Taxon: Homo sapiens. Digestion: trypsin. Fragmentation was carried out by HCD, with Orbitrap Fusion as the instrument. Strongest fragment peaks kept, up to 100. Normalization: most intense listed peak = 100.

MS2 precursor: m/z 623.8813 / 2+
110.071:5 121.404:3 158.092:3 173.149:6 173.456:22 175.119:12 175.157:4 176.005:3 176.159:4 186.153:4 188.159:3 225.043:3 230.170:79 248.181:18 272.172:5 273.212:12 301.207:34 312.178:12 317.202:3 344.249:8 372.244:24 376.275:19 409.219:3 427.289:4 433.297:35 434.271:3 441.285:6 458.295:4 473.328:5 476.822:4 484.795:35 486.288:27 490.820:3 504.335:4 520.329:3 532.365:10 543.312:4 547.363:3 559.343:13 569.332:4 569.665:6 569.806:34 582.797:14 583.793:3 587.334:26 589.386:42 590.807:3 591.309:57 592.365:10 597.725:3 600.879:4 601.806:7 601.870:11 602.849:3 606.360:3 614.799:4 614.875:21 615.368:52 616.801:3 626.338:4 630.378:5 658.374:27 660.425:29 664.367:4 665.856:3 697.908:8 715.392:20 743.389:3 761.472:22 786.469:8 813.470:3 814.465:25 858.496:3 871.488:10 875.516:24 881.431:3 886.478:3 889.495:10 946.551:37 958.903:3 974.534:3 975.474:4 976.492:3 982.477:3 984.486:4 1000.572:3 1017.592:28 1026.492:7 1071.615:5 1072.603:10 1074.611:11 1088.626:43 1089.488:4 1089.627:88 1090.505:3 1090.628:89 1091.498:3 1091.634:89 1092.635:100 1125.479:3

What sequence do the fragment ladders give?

The precursor sits at m/z 623.8813 with charge 2+, so the neutral mass is 1245.748 Da.

y ions: C-terminus first, starting mass water plus a proton (19.018):
y1 376.275: +357.257 = K(+229.16)
y2 433.297: +57.022 = G
y3 532.365: +99.068 = V
y4 589.386: +57.021 = G
y5 660.425: +71.039 = A
y6 761.472: +101.047 = T
y7 875.516: +114.044 = N
y8 946.551: +71.035 = A
Last y ion to whole peptide (MH+): 300.20 = A with the terminal +229.16

b ions read from the N-terminal end; the starting point is a proton (1.007):
b1 301.207: +300.200 = A with the terminal +229.16
b2 372.244: +71.037 = A
b3 486.288: +114.044 = N
b4 587.334: +101.046 = T
b5 658.374: +71.040 = A
b6 715.392: +57.018 = G
b7 814.465: +99.073 = V
b8 871.488: +57.023 = G
The whole peptide (MH+ - H2O) lies 357.26 above the last b ion, matching K(+229.16)

Peptide: [TMT6plex]-AANTAGVGK[TMT6plex] | calculated mass: 1245.745 Da.

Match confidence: secure
Explained peaks: 230.170 tag ion | 273.212 a1+ | 301.207 b1+ | 344.249 a2+ | 372.244 b2+ | 376.275 y1+ | 433.297 y2+ | 458.295 a3+ | 486.288 b3+ | 532.365 y3+ | 559.343 a4+ | 587.334 b4+ | 589.386 y4+ | 614.875 precursor-H2O++ | 615.368 precursor-NH3++ | 630.378 a5+ | 658.374 b5+ | 660.425 y5+ | 715.392 b6+ | 761.472 y6+ | 786.469 a7+ | 814.465 b7+ | 858.496 y7-NH3+ | 871.488 b8+ | 875.516 y7+ | 946.551 y8+